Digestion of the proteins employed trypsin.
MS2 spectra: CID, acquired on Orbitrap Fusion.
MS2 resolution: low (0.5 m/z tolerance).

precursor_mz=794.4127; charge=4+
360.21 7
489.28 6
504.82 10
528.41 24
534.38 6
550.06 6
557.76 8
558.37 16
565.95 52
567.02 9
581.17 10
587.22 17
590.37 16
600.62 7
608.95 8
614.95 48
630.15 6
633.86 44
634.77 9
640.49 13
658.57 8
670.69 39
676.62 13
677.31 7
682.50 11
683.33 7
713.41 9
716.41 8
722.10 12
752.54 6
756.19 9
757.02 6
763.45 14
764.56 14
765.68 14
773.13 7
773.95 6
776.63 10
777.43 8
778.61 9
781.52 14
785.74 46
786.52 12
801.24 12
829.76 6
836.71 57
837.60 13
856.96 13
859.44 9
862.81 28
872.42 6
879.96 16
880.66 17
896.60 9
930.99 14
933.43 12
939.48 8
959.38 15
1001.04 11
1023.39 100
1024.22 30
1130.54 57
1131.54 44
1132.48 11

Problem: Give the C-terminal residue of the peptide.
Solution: R (arginine).

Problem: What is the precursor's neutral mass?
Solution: Mass (neutral) 3173.622 Da, computed as (m/z − 1.00728) × 4.

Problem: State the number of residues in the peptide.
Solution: A total of 26 residues.

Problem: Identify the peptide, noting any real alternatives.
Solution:
  (tmt)-K(tmt)EGVILTNESAASTGQPDNDVTEGQR [0.99]

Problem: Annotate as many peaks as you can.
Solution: 360.21 y3; 489.28 y4; 550.06 b6 2+; 565.95 y10 2+; 590.37 y5; 600.62 b7 2+; 658.57 y12 2+; 716.41 b2; 722.10 b9 2+; 752.54 y14 2+; 801.24 b11 2+; 836.71 b12 2+; 872.42 b4; 879.96 b13 2+; 959.38 b15 2+; 1023.39 b16 2+; 1130.54 y10; 1131.54 y10 13C

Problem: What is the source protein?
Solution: RNA cytosine C(5)-methyltransferase NSUN2 (NSUN2, Q08J23), residues 712 to 737.

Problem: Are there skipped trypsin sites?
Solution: 1, C-terminal to K1.